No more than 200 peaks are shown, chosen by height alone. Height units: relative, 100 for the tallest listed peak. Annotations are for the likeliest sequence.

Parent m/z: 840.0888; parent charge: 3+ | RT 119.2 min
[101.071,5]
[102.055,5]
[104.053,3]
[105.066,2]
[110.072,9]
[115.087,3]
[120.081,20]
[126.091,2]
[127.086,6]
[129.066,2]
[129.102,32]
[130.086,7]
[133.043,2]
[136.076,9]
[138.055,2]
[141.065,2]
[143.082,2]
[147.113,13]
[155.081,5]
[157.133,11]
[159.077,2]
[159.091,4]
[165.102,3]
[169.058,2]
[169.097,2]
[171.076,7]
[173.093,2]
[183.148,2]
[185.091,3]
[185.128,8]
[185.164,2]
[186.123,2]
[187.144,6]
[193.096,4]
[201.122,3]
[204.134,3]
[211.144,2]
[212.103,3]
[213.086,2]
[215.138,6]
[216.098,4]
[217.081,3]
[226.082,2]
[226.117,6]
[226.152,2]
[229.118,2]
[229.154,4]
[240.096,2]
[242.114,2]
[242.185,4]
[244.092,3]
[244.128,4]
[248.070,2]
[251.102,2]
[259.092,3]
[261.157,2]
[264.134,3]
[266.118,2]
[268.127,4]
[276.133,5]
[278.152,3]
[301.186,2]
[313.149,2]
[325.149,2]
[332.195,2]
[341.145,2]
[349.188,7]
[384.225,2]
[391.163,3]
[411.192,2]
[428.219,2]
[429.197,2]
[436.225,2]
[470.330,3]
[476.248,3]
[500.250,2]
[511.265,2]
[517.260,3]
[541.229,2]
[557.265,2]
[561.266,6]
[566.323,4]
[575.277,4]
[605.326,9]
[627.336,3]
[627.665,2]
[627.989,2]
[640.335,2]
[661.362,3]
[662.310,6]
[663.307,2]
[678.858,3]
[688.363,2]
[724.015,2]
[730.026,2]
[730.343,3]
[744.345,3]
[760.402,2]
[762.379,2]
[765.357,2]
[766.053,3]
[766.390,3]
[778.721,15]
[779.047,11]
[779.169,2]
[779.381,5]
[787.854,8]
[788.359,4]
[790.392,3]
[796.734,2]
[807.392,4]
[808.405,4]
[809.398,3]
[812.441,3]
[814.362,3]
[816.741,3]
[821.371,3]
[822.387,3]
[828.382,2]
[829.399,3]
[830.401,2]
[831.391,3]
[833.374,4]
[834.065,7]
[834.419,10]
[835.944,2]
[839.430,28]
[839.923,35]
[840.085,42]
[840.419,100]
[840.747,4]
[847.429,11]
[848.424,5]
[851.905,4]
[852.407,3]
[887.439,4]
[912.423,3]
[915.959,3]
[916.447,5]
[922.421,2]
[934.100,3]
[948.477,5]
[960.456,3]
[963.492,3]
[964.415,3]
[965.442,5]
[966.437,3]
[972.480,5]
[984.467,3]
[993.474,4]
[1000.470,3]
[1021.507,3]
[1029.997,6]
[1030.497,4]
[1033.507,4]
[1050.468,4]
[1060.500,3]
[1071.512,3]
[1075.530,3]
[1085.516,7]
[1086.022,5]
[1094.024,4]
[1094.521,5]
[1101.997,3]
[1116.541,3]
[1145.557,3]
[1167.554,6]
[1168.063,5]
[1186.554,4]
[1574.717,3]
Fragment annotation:
147.113 y1 +K
278.152 y2 +M
349.188 y3 +A
561.266 y5 +PD
662.310 y6 +T
790.392 y7 +K
847.429 y8 +G
1033.507 y9 +W
517.260 y9(2+)
1574.717 y14
787.854 y14(2+)
851.905 y15(2+) +K
915.959 y16(2+) +K
972.480 y17(2+) +I
1029.997 y18(2+) +D
1094.024 y19(2+) +Q
1167.554 y20(2+) +F
185.128 b2 +AL
332.195 b3 +F
575.277 b5 +QD
688.363 b6 +I
678.858 b12(2+)
1186.554 b21(2+)
129.102 y1-H2O
130.086 y1-NH3
730.343 y13-H2O(2+)
963.492 y17-H2O(2+)
1021.507 y18-NH3(2+)
1085.516 y19-NH3(2+)
557.265 b5-H2O
157.133 a2
834.419 precursor-NH3(3+)
840.085 precursor(3+)
101.071 immonium Q
102.055 immonium E
104.053 immonium M
120.081 immonium F
159.091 immonium W
788.359 y14(2+) 13C
840.419 precursor(3+) 13C
840.747 precursor(3+) 13C2
852.407 y15(2+) 13C
1030.497 y18(2+) 13C
1086.022 y19-NH3(2+) 13C
1094.521 y19(2+) 13C
1168.063 y20(2+) 13C
Top hit: ALFQDIKKPAEDEWGKTPDAMK (99%)
Modified residues: none
Calculated monoisotopic mass: 2517.2574 Da
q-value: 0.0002
Protein match: Ferritin light chain (FTL, P02792)
Location: 77-98
Organism: Homo sapiens
Residues whose order the peaks leave open: A1-L2, P9-D12, P18-D19

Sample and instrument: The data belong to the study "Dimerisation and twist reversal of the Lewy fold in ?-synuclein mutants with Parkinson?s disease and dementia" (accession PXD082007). The analysed material came from Homo sapiens. The digestion used trypsin. Fragmentation = HCD.